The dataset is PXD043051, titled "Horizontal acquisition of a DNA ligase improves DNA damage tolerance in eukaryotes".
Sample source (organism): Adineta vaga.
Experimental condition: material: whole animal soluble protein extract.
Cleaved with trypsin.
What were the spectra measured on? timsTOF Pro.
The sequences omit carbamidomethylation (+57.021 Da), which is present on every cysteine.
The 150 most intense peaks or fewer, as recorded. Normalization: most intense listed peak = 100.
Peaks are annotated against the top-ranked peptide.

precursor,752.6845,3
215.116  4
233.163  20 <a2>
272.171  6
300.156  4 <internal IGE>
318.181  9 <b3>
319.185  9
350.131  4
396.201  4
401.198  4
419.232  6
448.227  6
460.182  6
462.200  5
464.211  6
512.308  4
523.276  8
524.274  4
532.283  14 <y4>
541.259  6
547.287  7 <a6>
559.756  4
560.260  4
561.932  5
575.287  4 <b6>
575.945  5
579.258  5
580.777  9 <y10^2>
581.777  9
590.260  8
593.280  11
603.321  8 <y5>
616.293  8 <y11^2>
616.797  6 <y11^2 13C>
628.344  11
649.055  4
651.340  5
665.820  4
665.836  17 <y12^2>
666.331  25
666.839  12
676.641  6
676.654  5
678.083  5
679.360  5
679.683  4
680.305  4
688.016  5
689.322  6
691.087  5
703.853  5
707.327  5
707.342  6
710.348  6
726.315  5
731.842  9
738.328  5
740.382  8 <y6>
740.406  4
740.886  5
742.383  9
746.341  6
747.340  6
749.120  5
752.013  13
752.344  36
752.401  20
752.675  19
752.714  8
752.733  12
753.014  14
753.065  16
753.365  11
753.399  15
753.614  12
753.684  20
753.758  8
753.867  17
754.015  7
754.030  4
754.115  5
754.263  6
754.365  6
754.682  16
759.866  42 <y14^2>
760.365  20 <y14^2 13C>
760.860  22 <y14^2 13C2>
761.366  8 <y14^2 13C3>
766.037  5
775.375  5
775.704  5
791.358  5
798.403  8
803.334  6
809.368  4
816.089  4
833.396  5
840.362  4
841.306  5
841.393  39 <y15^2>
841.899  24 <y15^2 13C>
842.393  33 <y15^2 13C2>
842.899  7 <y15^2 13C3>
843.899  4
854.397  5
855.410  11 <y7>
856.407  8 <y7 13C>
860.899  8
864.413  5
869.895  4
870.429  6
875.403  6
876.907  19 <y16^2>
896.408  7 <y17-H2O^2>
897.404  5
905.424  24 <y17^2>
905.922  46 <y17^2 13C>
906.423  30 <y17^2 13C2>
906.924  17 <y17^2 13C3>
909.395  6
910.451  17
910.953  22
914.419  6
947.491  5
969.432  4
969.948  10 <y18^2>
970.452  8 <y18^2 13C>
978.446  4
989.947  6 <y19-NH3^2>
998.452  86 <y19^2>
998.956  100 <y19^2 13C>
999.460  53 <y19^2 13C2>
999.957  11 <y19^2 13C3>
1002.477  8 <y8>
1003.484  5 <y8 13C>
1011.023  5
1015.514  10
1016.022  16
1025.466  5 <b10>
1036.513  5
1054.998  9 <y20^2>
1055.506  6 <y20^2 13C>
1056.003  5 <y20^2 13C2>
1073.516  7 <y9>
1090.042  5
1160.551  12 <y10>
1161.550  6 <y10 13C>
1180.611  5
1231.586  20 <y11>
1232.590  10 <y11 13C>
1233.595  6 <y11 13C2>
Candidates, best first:
  FIGEGAYGMVASAFDHATQQR (confident)
Modifications: none
Explained intensity: 52%
Observed mass: 2255.032 Da
Order taken from the database: G8-M9, T18-R21